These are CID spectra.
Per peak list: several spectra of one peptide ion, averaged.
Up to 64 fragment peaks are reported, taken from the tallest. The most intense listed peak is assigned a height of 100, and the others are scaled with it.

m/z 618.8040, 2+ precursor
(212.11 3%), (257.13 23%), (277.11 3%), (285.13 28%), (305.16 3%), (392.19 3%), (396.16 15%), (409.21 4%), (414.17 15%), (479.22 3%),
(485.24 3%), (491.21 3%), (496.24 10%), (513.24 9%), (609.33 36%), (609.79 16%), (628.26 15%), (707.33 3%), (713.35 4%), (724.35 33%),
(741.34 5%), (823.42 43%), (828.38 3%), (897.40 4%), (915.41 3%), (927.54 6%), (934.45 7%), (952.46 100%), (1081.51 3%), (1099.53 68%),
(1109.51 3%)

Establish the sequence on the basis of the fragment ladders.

Precursor m/z 618.8040, charge 2+, neutral mass 1235.593 Da.

y-ion series, C-terminus onward, starting at 19.018 (water plus a proton):
y 409.21: +390.19 = a gap that this step does not resolve
y 496.24: +87.03 = S
y 609.33: +113.09 = L/I
y 724.35: +115.02 = D
y 823.42: +99.07 = V
y 952.46: +129.04 = E
y 1099.53: +147.07 = F
From the final y ion to the whole peptide (MH+): 137.07 = H

Starting from a proton (1.007), the b series reads from the N-terminus:
b2 285.13: +284.12 = possibly F + H (order not shown)
b3 414.17: +129.04 = E
b4 513.24: +99.07 = V
b5 628.26: +115.02 = D
b6 741.34: +113.08 = L/I
b7 828.38: +87.04 = S
b8 915.41: +87.03 = S
Going from the last b ion to the whole peptide (MH+ minus water): 303.18 = possibly F + R (order not shown)

Sequence with mass gaps: HFEVDLSS[gap 303.18]. I and L are not distinguished.

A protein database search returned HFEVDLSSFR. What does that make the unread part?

303.18: FR, 303.170 by calculation
Calculated mass 1235.593 Da; observed 1235.593 Da.

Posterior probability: 99%
Assignments: 409.21 -> y(3); 496.24 -> y(4); 609.33 -> y(5); 724.35 -> y(6); 823.42 -> y(7); 952.46 -> y(8); 1099.53 -> y(9); 285.13 -> b(2); 414.17 -> b(3); 513.24 -> b(4); 628.26 -> b(5); 741.34 -> b(6); 828.38 -> b(7); 915.41 -> b(8); 305.16 -> y(2)-NH3; 392.19 -> y(3)-NH3; 479.22 -> y(4)-NH3; 707.33 -> y(6)-NH3; 934.45 -> y(8)-H2O; 1081.51 -> y(9)-H2O; 396.16 -> b(3)-H2O; 897.40 -> b(8)-H2O; 257.13 -> a(2); 485.24 -> a(4); 713.35 -> a(6); 609.79 -> parent-H2O(2+); 277.11 -> internal-FE; 491.21 -> internal-FEVD